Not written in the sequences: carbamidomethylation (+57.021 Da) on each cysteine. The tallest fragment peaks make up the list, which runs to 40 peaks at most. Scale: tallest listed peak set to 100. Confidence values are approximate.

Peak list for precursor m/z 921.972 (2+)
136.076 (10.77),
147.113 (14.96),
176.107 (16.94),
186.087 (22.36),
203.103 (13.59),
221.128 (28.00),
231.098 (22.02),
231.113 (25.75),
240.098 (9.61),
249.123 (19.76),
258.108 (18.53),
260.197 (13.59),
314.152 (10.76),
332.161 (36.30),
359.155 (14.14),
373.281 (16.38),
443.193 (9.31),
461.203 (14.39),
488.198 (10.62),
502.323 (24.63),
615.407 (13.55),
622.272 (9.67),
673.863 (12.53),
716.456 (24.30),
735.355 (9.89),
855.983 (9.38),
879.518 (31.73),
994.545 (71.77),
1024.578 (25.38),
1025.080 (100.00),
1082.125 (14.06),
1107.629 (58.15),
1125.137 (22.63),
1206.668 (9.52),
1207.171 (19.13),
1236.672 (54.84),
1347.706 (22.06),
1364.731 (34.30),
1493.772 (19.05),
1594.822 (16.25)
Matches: {"FTTEQEIDYTIELLK": 0.99}
Formula: C84H131N17O29 | Theoretical neutral mass: 1841.9299 Da | Explained intensity: 70% | Bond coverage: 13 of 14 | From protein: Cysteine desulfurase IscS (iscS, Q0KCH2) | Protein positions: 361-375 | Species: Cupriavidus necator
Fragment assignments: 147.113 is y1+ | 260.197 is y2+ | 373.281 is y3+ | 502.323 is y4+ | 615.407 is y5+ | 716.456 is y6+ | 879.518 is y7+ | 994.545 is y8+ | 1107.629 is y9+ | 1236.672 is y10+ | 1364.731 is y11+ | 1493.772 is y12+ | 1594.822 is y13+ | 249.123 is b2+ | 1347.706 is y11-NH3+ | 673.863 is y11-H2O++ | 231.113 is b2-H2O+ | 332.161 is b3-H2O+ | 461.203 is b4-H2O+ | 221.128 is a2+ | 203.103 is int TT | 231.098 is int TE | 240.098 is int EQ-H2O | 258.108 is int EQ | 359.155 is int TEQ | 488.198 is int TEQE | 136.076 is Y immonium

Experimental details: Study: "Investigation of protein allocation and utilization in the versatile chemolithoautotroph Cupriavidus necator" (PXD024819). organism=Cupriavidus necator H16. The sample: strain: H16 (DSM 428); genome: GCA_000009285.2; material: whole cells; setting: chemostat steady state; medium: minimal medium, ammonium limitation (fructose carbon source); dilution rate: 0.20 per hour. enzyme=trypsin. Peptides were fragmented with HCD and the spectra were recorded on Q Exactive HF.